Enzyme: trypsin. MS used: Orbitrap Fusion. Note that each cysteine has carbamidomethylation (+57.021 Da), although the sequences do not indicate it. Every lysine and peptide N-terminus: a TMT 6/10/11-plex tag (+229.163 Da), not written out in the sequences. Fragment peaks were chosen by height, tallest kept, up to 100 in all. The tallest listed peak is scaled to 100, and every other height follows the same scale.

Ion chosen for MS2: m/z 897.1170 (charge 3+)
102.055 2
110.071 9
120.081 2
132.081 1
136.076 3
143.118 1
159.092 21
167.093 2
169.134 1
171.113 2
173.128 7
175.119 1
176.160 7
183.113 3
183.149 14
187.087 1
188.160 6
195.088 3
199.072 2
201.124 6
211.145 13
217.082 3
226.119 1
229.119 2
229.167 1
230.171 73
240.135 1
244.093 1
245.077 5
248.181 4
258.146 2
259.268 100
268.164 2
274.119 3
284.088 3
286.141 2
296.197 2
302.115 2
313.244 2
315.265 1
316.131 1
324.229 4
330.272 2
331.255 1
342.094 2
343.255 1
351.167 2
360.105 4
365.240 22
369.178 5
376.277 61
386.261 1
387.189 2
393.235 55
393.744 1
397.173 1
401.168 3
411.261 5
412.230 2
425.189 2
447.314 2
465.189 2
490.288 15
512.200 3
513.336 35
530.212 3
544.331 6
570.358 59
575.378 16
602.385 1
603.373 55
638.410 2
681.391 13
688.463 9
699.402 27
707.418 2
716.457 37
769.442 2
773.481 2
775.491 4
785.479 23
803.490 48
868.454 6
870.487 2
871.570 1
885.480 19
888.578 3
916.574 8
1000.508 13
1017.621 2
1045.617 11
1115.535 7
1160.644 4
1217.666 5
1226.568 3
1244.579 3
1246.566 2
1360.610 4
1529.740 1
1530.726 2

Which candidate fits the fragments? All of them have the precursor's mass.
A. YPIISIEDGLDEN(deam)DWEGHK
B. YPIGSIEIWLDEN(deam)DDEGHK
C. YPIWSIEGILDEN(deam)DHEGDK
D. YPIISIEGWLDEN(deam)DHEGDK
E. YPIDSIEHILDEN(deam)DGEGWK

Candidate A. Matching b and y ions: 17 for A, 7 for B, 4 for C, 8 for D and 4 for E.

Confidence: near certain
Fragment ions: 376.277 [y1] | 513.336 [y2] | 570.358 [y3] | 699.402 [y4] | 885.480 [y5] | 1000.508 [y6] | 1115.535 [y7] | 1244.579 [y8] | 393.235 [b1] | 490.288 [b2] | 603.373 [b3] | 716.457 [b4] | 803.490 [b5] | 916.574 [b6] | 1045.617 [b7] | 1160.644 [b8] | 1217.666 [b9] | 681.391 [y4-H2O] | 868.454 [y5-NH3] | 1226.568 [y8-H2O] | 785.479 [b5-H2O] | 365.240 [a1] | 575.378 [a3] | 688.463 [a4] | 775.491 [a5] | 888.578 [a6] | 1017.621 [a7] | 143.118 [internal-GL-CO] | 167.093 [internal-GH-CO] | 171.113 [internal-GL] | 173.128 [internal-IS-CO] | 183.113 [internal-IS-H2O] | 183.149 [internal-PI-CO] | 195.088 [internal-GH] | 201.124 [internal-IS] | 211.145 [internal-PI] | 217.082 [internal-ED-CO] | 229.119 [internal-LD] | 245.077 [internal-ED] | 274.119 [internal-DW-CO] | 286.141 [internal-DGL] | 302.115 [internal-DW] | 316.131 [internal-WE] | 324.229 [internal-PII] | 342.094 [internal-DEN(deam)-H2O] | 360.105 [internal-DEN(deam)] | 401.168 [internal-DGLD] | 411.261 [internal-PIIS] | 102.055 [imm(E)] | 110.071 [imm(H)] | 136.076 [imm(Y)] | 159.092 [imm(W)] | 230.171 [tag ion]